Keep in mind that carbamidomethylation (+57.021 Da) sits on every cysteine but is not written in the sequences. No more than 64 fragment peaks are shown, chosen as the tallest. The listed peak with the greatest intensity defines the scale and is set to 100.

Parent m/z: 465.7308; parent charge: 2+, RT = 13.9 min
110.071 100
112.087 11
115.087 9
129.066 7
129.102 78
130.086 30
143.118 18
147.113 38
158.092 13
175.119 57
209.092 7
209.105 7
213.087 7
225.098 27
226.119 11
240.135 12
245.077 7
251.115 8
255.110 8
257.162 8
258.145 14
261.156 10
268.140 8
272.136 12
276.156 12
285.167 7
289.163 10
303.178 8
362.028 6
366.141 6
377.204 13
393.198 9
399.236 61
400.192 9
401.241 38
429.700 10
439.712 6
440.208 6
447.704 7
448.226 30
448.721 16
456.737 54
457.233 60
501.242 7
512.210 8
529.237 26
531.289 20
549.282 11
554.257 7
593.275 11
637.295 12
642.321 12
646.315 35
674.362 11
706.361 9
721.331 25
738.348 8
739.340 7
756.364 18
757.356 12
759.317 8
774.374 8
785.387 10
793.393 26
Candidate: HSLSETEK
P(correct): 99%
PTMs: none; Calculated monoisotopic mass: 929.4454 Da; Intensity explained: 32%; Bond coverage: 6 of 7; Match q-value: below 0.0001; Taxon: Homo sapiens; Neutral mass: 929.447 Da
Annotation:
| m/z | ion |
|---|---|
| 110.071 | immonium H |
| 129.102 | y1-H2O |
| 130.086 | y1-NH3 |
| 147.113 | y1 |
| 225.098 | b2 |
| 258.145 | y2-H2O |
| 276.156 | y2 |
| 377.204 | y3 |
| 554.257 | b5 |
| 593.275 | y5 |
| 637.295 | b6-H2O |
| 706.361 | y6 |
| 793.393 | y7 |

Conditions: The biological material was derived from Homo sapiens. Sample details: strain: HEK293T; material: cells; genotype: control vector; treatment: control (empty vector); extract: anti-Flag immunoprecipitation. Digestion of the proteins employed trypsin. Precursors were fragmented using HCD; instrument: Orbitrap Fusion Lumos.